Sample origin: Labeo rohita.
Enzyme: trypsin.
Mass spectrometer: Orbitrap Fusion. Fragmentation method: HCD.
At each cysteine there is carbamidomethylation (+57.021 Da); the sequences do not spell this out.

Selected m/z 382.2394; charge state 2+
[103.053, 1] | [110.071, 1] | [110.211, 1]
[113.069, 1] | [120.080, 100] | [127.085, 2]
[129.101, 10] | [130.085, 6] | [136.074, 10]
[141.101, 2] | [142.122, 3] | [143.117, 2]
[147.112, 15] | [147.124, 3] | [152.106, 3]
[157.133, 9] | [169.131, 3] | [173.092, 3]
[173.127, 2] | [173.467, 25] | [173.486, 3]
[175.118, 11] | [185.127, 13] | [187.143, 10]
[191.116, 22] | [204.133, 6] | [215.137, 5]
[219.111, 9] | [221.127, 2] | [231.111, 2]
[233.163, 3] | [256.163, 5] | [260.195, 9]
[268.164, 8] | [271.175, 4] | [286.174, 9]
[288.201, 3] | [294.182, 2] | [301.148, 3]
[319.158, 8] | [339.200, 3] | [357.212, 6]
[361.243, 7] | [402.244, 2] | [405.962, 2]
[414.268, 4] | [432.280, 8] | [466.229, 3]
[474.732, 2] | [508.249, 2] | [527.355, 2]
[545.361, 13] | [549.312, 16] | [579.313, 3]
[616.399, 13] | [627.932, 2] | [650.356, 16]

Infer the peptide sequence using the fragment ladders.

With a charge of 2+, the precursor at m/z 382.2394 amounts to 762.464 Da as a neutral molecule.

Take water plus a proton (19.018) as the start and read the y series from the C-terminus:
y1 147.112: +128.094 = K
y2 260.195: +113.083 = L/I
y3 361.243: +101.048 = T
y4 432.280: +71.037 = A
y5 545.361: +113.081 = L/I
y6 616.399: +71.038 = A
Delta (MH+ - last y): 147.07 = F

For the matched peptide, FALATLK, the calculated mass is 762.464 Da. The ladders do not distinguish L from I.

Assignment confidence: 99%
Peak assignments:
ion	m/z
y1	147.11
y2	260.20
y3	361.24
y4	432.28
y5	545.36
y6	616.40
b2	219.11
y1-H2O	129.10
y1-NH3	130.09
y4-H2O	414.27
y5-H2O	527.36
a2	191.12
int AL-CO	157.13
int AT	173.09
int AL	185.13
int TL-CO	187.14
int TL	215.14
int ALA	256.16
int LAT-H2O	268.16
int LAT	286.17
int ALAT	357.21
Imm-F	120.08